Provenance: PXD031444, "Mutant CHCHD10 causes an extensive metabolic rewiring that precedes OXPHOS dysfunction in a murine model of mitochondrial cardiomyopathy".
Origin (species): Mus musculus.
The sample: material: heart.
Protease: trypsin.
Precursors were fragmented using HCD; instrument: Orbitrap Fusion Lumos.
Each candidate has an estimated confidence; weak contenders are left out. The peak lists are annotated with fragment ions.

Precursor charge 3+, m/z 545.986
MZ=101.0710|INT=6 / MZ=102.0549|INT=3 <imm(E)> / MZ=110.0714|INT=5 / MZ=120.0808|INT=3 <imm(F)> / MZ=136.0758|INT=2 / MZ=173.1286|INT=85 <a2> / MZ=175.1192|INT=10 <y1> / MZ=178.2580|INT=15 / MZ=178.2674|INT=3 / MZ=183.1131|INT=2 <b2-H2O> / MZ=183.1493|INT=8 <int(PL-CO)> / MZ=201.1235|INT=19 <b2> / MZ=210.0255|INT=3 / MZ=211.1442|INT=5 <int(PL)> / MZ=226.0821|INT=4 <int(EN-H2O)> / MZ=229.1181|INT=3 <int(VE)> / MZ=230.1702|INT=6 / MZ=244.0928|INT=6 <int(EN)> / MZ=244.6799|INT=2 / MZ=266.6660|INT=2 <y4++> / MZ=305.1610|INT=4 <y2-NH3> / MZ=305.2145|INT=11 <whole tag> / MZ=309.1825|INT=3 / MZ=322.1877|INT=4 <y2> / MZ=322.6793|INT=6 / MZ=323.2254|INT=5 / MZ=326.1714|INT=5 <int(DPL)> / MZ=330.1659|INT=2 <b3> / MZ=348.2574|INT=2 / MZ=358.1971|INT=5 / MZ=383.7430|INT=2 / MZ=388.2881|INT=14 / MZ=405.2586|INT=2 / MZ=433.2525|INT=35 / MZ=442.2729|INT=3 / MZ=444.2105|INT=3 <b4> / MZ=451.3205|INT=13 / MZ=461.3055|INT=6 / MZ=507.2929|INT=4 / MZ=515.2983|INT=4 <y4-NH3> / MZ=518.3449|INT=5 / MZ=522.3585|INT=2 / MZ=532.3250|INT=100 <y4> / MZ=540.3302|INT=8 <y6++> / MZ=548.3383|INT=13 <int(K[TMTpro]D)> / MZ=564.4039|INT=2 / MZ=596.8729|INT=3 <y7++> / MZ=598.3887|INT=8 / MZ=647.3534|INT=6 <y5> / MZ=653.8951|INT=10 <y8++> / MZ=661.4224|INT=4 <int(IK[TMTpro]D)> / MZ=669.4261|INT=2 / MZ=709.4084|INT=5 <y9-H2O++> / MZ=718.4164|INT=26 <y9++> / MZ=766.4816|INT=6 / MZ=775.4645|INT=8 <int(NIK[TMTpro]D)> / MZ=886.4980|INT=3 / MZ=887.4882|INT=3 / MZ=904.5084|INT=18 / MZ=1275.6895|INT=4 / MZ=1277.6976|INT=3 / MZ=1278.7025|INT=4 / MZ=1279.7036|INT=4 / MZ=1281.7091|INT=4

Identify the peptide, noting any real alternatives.
TVENIK[TMTpro]DPLFR
How sure: very strong, 99%

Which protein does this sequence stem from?
Cytoplasmic dynein 1 heavy chain 1 (Dync1h1, Q9JHU4), residues 4399 to 4409.

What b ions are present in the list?
b2, b3 and b4.